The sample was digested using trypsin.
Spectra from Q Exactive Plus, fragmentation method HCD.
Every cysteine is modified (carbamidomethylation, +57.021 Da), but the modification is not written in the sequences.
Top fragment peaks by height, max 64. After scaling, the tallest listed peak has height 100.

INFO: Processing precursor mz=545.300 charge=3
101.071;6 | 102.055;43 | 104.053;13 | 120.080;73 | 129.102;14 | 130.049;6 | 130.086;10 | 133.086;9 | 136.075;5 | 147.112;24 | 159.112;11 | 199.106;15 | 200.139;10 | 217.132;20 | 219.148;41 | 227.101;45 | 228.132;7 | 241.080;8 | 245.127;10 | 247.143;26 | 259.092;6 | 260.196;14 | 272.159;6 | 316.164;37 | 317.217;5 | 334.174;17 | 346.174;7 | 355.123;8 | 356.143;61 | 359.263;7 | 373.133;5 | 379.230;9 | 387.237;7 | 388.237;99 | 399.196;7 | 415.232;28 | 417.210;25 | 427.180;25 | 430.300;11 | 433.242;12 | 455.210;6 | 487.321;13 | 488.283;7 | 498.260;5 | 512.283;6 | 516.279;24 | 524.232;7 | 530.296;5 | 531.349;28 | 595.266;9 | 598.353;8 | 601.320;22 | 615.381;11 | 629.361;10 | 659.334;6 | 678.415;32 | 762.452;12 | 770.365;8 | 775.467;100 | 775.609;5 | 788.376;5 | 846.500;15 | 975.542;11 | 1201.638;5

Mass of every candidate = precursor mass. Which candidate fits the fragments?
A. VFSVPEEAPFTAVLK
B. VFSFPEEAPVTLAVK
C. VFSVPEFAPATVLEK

A, that is, VFSVPEEAPFTAVLK.

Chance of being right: 99%
Marked peaks: y(1) (147.112) | y(2) (260.196) | y(3) (359.263) | y(4) (430.300) | y(5) (531.349) | y(6) (678.415) | y(7) (775.467) | y(7)(2+) (388.237) | y(8) (846.500) | y(9) (975.542) | y(11) (1201.638) | y(11)(2+) (601.320) | b(2) (247.143) | b(3) (334.174) | b(4) (433.242) | b(5) (530.296) | b(6) (659.334) | b(7) (788.376) | y(1)-H2O (129.102) | y(1)-NH3 (130.086) | y(7)-H2O(2+) (379.230) | b(3)-H2O (316.164) | b(4)-H2O (415.232) | b(5)-H2O (512.283) | b(7)-H2O (770.365) | a(2) (219.148) | internal PE-CO (199.106) | internal PF-CO (217.132) | internal PE (227.101) | internal EE-H2O (241.080) | internal PF (245.127) | internal EE (259.092) | internal TAV (272.159) | internal PFT (346.174) | internal PEE (356.143) | internal APFT (417.210) | internal PEEA (427.180) | internal VPEE (455.210) | internal PFTAV (516.279) | internal PEEAP (524.232) | internal PFTAVL (629.361) | immonium E (102.055) | immonium F (120.080)